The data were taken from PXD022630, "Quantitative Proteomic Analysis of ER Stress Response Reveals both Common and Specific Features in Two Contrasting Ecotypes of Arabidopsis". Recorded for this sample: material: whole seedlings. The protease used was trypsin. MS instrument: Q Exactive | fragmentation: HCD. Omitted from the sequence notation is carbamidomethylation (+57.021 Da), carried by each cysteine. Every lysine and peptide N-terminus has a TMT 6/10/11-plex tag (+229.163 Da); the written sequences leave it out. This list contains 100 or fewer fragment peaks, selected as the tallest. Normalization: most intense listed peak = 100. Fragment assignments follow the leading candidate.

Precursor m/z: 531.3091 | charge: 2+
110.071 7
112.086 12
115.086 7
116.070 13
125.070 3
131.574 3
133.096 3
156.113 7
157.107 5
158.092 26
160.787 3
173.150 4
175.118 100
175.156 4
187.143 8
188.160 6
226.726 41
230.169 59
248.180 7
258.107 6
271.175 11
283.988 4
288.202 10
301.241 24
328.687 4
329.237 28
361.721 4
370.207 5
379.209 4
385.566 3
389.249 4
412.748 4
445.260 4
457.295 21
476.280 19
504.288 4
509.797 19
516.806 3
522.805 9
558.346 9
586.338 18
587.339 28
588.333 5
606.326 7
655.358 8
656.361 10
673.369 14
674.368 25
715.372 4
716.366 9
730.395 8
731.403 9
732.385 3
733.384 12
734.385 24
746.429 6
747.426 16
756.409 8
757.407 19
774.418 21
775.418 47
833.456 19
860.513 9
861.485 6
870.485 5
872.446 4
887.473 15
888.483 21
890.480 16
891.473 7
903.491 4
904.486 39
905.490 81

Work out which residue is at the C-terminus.
Arginine [R].

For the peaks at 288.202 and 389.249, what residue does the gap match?
A residue mass of 101.048, that of threonine (T), matches the observed gap of 101.047.

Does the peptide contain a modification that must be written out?
No.

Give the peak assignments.
m/z 175.118: y(1) +R
m/z 288.202: y(2) +L
m/z 389.249: y(3) +T
m/z 476.280: y(4) +S
m/z 733.384: y(6) +QE
m/z 329.237: b(1) +V
m/z 457.295: b(2) +Q
m/z 586.338: b(3) +E
m/z 673.369: b(4) +S
m/z 774.418: b(5) +T
m/z 157.107: y(1)-18
m/z 158.092: y(1)-17
m/z 271.175: y(2)-17
m/z 715.372: y(6)-18
m/z 655.358: b(4)-18
m/z 756.409: b(5)-18
m/z 301.241: a(1)
m/z 558.346: a(3)
m/z 746.429: a(5)
m/z 112.086: imm R-17
m/z 230.169: tag ion

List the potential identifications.
VQESTLR [high, 99%]

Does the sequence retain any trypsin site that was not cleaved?
None present.

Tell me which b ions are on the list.
b1, b2, b3, b4 and b5.

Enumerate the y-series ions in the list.
y1, y2, y3, y4 and y6.